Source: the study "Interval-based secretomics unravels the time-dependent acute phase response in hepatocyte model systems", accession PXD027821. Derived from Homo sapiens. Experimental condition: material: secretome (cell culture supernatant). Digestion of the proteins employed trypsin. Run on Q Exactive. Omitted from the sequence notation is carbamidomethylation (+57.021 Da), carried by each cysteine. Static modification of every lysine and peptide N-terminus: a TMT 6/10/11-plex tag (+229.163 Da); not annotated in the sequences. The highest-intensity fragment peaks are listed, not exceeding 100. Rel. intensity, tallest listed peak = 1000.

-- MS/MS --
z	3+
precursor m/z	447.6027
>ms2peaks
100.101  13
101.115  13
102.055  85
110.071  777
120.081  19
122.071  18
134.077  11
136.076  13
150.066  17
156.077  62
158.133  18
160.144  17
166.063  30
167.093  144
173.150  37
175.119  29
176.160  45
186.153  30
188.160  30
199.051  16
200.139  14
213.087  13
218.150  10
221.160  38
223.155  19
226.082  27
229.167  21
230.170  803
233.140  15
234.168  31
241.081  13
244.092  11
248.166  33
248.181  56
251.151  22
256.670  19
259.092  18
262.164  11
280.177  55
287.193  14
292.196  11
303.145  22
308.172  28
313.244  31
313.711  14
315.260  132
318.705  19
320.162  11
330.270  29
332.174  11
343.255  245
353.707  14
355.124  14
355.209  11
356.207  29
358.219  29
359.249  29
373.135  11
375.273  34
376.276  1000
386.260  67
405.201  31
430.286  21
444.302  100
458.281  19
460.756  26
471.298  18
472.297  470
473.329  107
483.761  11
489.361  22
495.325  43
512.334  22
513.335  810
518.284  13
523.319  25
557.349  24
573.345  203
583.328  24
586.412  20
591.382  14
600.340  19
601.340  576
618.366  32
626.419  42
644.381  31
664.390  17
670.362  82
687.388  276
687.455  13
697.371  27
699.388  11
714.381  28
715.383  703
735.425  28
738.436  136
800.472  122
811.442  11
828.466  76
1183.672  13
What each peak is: 376.276 (y1 +K); 513.335 (y2 +H); 626.419 (y3 +L); 313.711 (y3^2); 343.255 (b1 +L); 472.297 (b2 +E); 601.340 (b3 +E); 715.383 (b4 +N); 828.466 (b5 +L); 359.249 (y1-NH3); 495.325 (y2-H2O); 583.328 (b3-H2O); 697.371 (b4-H2O); 811.442 (b5-NH3); 315.260 (a1); 444.302 (a2); 573.345 (a3); 687.388 (a4); 800.472 (a5); 223.155 (internal LH-CO); 226.082 (internal EN-H2O); 241.081 (internal EE-H2O); 244.092 (internal EN); 251.151 (internal LH); 259.092 (internal EE); 355.124 (internal EEN-H2O); 373.135 (internal EEN); 102.055 (imm(E)); 110.071 (imm(H)); 230.170 (cleaved tag)
Best match: LEENLHK [98%]
Elemental formula: C54[13C]8H103N13[15N]2O17 | Precursor mass error: -0.2 ppm | Explained intensity: 77% | Cleavages seen: 6 of 6 | From protein: 4-hydroxy-2-oxoglutarate aldolase, mitochondrial (HOGA1, Q86XE5) | Species: Homo sapiens | Precursor neutral mass: 1339.786 Da | Residues the ladder does not order: none